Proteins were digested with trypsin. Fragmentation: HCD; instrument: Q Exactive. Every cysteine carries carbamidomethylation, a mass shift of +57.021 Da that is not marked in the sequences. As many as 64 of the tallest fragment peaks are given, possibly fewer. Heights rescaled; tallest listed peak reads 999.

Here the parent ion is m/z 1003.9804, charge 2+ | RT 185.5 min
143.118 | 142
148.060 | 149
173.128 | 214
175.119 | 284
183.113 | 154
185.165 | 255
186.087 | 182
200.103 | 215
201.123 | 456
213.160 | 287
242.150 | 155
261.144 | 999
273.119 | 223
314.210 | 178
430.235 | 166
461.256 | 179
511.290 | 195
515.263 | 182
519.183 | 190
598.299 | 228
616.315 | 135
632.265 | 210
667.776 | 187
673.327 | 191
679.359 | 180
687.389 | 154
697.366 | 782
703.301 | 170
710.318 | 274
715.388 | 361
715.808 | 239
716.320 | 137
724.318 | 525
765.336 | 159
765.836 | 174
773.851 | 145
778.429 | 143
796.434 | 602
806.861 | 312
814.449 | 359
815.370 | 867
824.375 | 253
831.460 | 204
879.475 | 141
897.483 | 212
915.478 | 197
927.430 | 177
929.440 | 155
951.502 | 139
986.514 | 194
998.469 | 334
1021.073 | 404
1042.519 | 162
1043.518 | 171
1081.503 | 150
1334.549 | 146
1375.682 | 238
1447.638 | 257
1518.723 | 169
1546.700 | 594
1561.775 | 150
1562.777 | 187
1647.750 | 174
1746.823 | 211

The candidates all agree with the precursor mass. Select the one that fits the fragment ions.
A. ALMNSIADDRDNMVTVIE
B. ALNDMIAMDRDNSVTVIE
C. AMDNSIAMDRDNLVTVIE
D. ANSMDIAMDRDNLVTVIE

D, namely ANSMDIAMDRDNLVTVIE. Matched b and y ion counts: 10 for A, 10 for B, 16 for C and 18 for D.

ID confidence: confident
Ions assigned: 148.060 is y1 | 261.144 is y2 | 461.256 is y4 | 1375.682 is y12 | 186.087 is b2 | 273.119 is b3 | 519.183 is b5 | 632.265 is b6 | 703.301 is b7 | 1334.549 is b12 | 667.776 is b12^2 | 1447.638 is b13 | 724.318 is b13^2 | 1546.700 is b14 | 773.851 is b14^2 | 1647.750 is b15 | 824.375 is b15^2 | 1746.823 is b16 | 715.808 is b13-17^2 | 765.336 is b14-17^2 | 815.370 is b15-18^2 | 765.836 is b14-17^2 13C